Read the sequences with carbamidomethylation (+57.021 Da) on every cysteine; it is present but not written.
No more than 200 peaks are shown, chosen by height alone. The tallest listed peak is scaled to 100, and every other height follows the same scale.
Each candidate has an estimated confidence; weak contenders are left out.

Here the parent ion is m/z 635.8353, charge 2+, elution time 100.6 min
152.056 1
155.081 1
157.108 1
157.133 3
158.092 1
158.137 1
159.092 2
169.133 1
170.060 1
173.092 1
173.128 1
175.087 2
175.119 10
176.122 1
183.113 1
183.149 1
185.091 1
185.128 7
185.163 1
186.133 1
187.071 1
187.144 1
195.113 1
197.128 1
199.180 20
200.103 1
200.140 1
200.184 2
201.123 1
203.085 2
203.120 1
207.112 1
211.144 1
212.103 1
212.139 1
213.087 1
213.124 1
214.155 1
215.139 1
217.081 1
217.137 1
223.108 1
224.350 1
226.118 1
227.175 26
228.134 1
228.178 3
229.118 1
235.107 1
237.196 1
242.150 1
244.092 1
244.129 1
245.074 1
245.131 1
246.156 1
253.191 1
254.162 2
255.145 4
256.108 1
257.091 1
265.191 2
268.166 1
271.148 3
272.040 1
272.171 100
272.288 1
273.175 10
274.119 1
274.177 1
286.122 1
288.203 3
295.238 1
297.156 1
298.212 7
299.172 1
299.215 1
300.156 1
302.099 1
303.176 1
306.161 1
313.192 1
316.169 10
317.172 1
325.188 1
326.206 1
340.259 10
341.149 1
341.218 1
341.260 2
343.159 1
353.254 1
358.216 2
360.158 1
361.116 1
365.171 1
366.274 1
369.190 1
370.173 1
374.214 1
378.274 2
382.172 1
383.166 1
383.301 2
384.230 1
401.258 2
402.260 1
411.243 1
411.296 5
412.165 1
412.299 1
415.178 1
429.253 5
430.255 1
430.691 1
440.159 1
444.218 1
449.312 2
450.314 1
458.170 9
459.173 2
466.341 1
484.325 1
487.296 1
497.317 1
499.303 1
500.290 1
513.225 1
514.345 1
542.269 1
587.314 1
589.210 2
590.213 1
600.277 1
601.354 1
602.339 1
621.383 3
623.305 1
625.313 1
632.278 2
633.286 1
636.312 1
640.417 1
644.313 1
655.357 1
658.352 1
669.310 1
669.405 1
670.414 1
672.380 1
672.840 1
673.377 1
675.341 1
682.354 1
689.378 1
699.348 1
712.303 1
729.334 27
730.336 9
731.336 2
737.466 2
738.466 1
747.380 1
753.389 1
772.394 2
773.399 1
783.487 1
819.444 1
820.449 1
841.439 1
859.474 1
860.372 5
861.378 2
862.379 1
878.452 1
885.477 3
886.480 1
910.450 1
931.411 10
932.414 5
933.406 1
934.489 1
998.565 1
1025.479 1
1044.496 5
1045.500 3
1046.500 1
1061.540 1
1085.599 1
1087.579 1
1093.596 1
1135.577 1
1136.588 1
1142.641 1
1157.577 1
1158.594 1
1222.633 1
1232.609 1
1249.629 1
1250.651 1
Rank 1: LLIAMPGMGDPR
Confidence: 99%
Modifications: none; Chemical formula: C55H95N15O15S2; Error: -1.0 ppm; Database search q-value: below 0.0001; Source protein: UPF0301 protein SPO0296 (SPO0296, Q5LX84); Residues: 7-18; Measured neutral mass: 1269.656 Da; Order not fixed by the main ion series: G7-M8, G9-D10
Assigned peaks: 155.081: int(PG); 157.108: y1-18; 157.133: int(IA-28); 158.092: y1-17; 158.137: int(IA-28) 13C; 175.119: y1; 176.122: y1 13C; 185.091: int(DP-28); 185.128: int(IA); 186.133: int(IA) 13C; 199.180: a2; 200.184: a2 13C; 203.085: int(AM); 213.087: int(DP); 227.175: b2; 228.178: b2 13C; 254.162: y2-18; 255.145: y2-17; 272.171: y2; 273.175: y2 13C; 274.177: y2 13C2; 286.122: int(MPG); 298.212: int(LIA); 299.215: int(LIA) 13C; 316.169: int(IAM); 317.172: int(IAM) 13C; 340.259: b3; 341.260: b3 13C; 361.116: int(GMGD); 365.171: y7^2; 369.190: y3-18; 370.173: y3-17; 383.301: a4; 411.296: b4; 412.299: b4 13C; 429.253: int(LIAM); 430.255: int(LIAM) 13C; 430.691: y8^2; 444.218: y4; 458.170: int(PGMGD); 459.173: int(PGMGD) 13C; 621.383: b6-18; 632.278: y6; 633.286: y6 13C; 712.303: y7-17; 729.334: y7; 730.336: y7 13C; 731.336: y7 13C2; 860.372: y8; 861.378: y8 13C; 862.379: y8 13C2; 931.411: y9; 932.414: y9 13C; 1044.496: y10; 1045.500: y10 13C; 1046.500: y10 13C2; 1157.577: y11
Likely interfering peptide: LNDIMVENGGMIPLVHR, 3+, precursor 636.67. Ions: 228.134: b2; 343.159: b3; 411.243: y3; 1093.596: y10; 1222.633: y11

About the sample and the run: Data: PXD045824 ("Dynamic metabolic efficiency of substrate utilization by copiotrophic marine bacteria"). Organisms in this study: Alteromonas macleodii and Ruegeria pomeroyi DSS-3. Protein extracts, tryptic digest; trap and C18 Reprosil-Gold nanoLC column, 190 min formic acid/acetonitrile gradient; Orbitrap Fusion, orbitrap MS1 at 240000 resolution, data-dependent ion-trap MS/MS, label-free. Proteins were subjected to digestion with trypsin. The data come from Orbitrap Fusion.